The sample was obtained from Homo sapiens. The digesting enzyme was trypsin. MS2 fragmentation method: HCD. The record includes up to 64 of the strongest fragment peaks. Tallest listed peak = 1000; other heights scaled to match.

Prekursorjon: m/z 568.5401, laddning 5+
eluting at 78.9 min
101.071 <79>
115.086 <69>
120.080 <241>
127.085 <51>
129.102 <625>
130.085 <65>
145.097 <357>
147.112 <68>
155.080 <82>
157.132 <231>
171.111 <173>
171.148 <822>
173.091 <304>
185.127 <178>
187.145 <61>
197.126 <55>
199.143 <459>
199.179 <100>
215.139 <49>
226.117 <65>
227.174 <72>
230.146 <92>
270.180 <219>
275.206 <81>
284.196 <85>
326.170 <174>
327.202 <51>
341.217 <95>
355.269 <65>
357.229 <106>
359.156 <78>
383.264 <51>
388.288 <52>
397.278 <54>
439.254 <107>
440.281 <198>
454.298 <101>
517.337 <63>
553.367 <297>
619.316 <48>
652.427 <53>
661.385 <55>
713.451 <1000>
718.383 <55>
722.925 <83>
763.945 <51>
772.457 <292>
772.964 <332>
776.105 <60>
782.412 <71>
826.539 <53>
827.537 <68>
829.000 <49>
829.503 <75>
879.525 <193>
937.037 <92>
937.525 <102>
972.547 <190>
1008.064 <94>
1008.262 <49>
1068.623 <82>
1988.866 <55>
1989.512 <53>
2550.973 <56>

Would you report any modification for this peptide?
No reportable modification.

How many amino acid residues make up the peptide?
Peptide length = 27 residues.

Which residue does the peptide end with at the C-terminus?
Lysine, i.e. K.

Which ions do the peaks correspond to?
y1 = 147.112 | y2 = 275.206 | y3 = 388.288 | y4 = 517.337 | y6 = 713.451 | y6 2+ = 357.229 | y7 = 826.539 | y9 = 1068.623 | y12 2+ = 722.925 | y13 2+ = 772.457 | y14 2+ = 829.000 | y15 2+ = 879.525 | y16 2+ = 937.037 | y17 2+ = 972.547 | y18 2+ = 1008.064 | b2 = 199.143 | b3 = 270.180 | b4 = 383.264 | b6 = 553.367 | y1-H2O = 129.102 | y1-NH3 = 130.085 | y13-NH3 2+ = 763.945 | a2 = 171.148 | a4 = 355.269 | internal-AT-CO = 145.097 | internal-AT-H2O = 155.080 | internal-AL-CO = 157.132 | internal-VA = 171.111 | internal-AT = 173.091 | internal-AL = 185.127 | internal-TL-CO = 187.145 | internal-PV = 197.126 | internal-LI-CO = 199.179 | internal-TL = 215.139 | internal-LI = 227.174 | internal-TK = 230.146 | internal-VAL = 284.196 | internal-PVE = 326.170 | internal-IGVA = 341.217 | internal-TAAD = 359.156 | internal-VALI = 397.278 | internal-LPVE = 439.254 | Imm-Q = 101.071 | Imm-F = 120.080 | y13 2+ isotope = 772.964 | y14 2+ isotope = 829.503

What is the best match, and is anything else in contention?
VVALIGVATAADTLVTKFNQLPVELKK (99%)

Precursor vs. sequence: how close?
Against the calculated m/z of 568.5399, the error is +0.4 ppm.

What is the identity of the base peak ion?
The peak at m/z 713.451 is assigned to y6, which represents the last 6 residues (PVELKK), charge 1+.

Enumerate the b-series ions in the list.
b2, b3, b4 and b6.

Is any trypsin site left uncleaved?
Total missed: 2 (after K17 and K26).